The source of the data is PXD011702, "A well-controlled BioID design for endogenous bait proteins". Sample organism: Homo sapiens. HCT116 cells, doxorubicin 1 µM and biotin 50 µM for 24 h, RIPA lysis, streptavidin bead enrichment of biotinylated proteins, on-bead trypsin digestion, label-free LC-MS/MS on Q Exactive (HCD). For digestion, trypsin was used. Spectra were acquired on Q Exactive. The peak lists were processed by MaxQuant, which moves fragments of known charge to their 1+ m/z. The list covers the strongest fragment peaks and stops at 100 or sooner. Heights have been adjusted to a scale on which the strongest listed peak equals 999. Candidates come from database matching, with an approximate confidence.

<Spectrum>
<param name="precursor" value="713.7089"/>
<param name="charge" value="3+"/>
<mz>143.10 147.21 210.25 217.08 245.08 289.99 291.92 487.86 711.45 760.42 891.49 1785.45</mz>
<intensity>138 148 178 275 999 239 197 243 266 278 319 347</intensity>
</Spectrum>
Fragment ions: 760.42 y6, 891.49 y14++, 245.08 b2, 217.08 a2
Likeliest peptide: DELPFLHEVLWELETLR (confidence 60%)
Precursor neutral mass: 2138.105 Da